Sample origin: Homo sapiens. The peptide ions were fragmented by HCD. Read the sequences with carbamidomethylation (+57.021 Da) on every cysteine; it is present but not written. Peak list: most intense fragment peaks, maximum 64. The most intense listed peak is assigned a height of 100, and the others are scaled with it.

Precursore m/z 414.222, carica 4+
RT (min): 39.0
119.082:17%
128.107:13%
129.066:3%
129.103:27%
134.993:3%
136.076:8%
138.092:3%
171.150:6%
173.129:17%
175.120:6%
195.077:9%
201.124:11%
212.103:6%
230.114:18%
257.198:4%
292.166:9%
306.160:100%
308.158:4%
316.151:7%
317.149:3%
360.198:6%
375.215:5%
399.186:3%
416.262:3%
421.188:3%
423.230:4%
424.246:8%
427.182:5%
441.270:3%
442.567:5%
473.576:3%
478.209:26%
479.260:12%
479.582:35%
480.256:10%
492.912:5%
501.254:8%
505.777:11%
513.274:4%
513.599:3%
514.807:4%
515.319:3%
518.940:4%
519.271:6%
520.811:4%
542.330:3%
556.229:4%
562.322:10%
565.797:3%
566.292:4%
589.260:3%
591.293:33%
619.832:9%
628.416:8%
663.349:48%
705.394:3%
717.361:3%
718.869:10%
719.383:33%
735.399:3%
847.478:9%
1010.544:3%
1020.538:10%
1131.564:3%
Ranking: {"VTQSDLYKKTQETL": "99%"}
PTMs: none | Cleavages seen: 9 of 13 | From protein: Tumor protein D54 (TPD52L2, O43399) | Position in protein: 120-133 | Protein's organism: Homo sapiens | Order not shown by the fragments: T10-L14
Assignments:
119.082:17% [?]
128.107:13% [?]
129.066:3% [?]
129.103:27% [?]
134.993:3% [?]
136.076:8% [imm Y]
138.092:3% [?]
171.150:6% [?]
173.129:17% [a_2]
175.120:6% [?]
195.077:9% [?]
201.124:11% [b_2]
212.103:6% [?]
230.114:18% [?]
257.198:4% [?]
292.166:9% [?]
306.160:100% [?]
308.158:4% [?]
316.151:7% [internal SDL]
317.149:3% [?]
360.198:6% [y_6^2+]
375.215:5% [y_9^3+]
399.186:3% [b_4-17]
416.262:3% [?]
421.188:3% [?]
423.230:4% [?]
424.246:8% [y_7^2+]
427.182:5% [?]
441.270:3% [?]
442.567:5% [y_11^3+]
473.576:3% [?]
478.209:26% [?]
479.260:12% [?]
479.582:35% [?]
480.256:10% [?]
492.912:5% [?]
501.254:8% [?]
505.777:11% [y_8^2+]
513.274:4% [?]
513.599:3% [?]
514.807:4% [?]
515.319:3% [?]
518.940:4% [y_13^3+]
519.271:6% [y_13^3+ iso1]
520.811:4% [?]
542.330:3% [?]
556.229:4% [?]
562.322:10% [y_9^2+]
565.797:3% [?]
566.292:4% [?]
589.260:3% [?]
591.293:33% [y_5]
619.832:9% [y_10^2+]
628.416:8% [?]
663.349:48% [y_11^2+]
705.394:3% [?]
717.361:3% [?]
718.869:10% [y_12-17^2+]
719.383:33% [y_6]
735.399:3% [?]
847.478:9% [y_7]
1010.544:3% [y_8]
1020.538:10% [?]
1131.564:3% [?]